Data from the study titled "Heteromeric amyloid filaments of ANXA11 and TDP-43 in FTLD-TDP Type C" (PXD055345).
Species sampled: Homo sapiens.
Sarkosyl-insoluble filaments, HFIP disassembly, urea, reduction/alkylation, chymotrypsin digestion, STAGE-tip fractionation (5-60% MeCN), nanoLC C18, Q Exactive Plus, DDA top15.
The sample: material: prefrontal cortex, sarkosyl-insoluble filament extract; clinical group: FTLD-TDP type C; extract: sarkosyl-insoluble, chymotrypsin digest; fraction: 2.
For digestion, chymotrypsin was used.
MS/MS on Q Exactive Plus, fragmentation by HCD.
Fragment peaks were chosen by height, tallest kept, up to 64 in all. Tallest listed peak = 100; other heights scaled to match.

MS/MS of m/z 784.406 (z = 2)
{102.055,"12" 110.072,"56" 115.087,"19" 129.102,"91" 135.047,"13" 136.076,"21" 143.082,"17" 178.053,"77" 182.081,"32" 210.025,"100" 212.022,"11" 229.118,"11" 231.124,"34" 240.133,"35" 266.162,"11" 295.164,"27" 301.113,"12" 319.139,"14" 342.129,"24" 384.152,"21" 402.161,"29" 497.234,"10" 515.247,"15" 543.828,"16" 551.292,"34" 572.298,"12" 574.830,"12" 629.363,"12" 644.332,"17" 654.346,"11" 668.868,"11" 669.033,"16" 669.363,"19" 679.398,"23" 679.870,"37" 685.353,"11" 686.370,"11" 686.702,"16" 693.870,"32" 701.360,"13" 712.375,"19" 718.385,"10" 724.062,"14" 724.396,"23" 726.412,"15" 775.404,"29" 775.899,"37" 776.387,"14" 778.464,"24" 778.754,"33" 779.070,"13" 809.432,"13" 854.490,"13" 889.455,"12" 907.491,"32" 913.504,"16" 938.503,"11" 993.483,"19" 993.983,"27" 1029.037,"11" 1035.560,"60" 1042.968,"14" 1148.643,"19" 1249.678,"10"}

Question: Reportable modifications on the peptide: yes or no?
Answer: No modifications to list.

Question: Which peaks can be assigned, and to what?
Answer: y1 +Y (182.081) | y4 +RNV (551.292) | y5 +K (679.398) | y6 +V (778.464) | y7 +E (907.491) | y8 +Q (1035.560) | y9 +I (1148.643) | y9^2+ (574.830) | y10 +T (1249.678) | y11^2+ +S (668.868) | y12^2+ +S (712.375) | b12^2+ (644.332) | b13^2+ +V (693.870) | b4-H2O (301.113) | b5-H2O (402.161) | b6-H2O (515.247) | b13-NH3^2+ (685.353) | prec-H2O^2+ (775.404) | prec-NH3^2+ (775.899) | imm E (102.055) | imm Y (136.076)

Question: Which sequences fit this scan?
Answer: SGSSTIQEVKRNVY - confident, 99%

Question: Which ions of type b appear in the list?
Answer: b12 and b13.